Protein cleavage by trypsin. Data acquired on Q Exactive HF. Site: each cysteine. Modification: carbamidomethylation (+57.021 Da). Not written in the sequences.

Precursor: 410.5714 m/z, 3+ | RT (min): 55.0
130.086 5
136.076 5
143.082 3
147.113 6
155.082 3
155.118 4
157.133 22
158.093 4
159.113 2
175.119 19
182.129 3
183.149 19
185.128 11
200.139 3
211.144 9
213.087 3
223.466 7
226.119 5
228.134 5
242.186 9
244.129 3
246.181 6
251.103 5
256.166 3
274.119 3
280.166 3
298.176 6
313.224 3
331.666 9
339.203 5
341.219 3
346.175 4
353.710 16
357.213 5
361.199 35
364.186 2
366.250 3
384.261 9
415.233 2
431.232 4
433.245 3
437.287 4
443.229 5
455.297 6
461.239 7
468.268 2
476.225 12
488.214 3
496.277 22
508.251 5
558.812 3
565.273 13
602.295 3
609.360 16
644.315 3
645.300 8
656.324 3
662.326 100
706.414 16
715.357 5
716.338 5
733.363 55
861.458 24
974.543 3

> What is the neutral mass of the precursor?
That works out to 1228.692 Da: (m/z − 1.00728) × 3.

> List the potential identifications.
IAALKAPGFGER
Confidence: very high, 99%

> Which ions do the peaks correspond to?
y6 (662.33), y7 (733.36), y8 (861.46), a2 (157.13), y1 (175.12), y5 (565.27), b2 (185.13), internal AALK (384.26), y6^2 (331.67), internal LK (242.19), y6-NH3 (645.30), internal APG (226.12), y7-NH3 (716.34), y4 (508.25), y7-H2O (715.36), y8^2 (431.23), y1-NH3 (158.09), internal PG (155.08), internal PGFGE (488.21), b3 (256.17), y11^2 (558.81), internal KA (200.14), internal AA (143.08), internal ALK (313.22), y9 (974.54), y6-H2O (644.32)

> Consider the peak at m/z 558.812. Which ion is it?
m/z 558.812 represents y11^2, namely the last 11 residues (AALKAPGFGER), charge 2+.

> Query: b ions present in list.
b2 and b3.

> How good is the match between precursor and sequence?
We calculate m/z 410.5715, so the error is -0.4 ppm.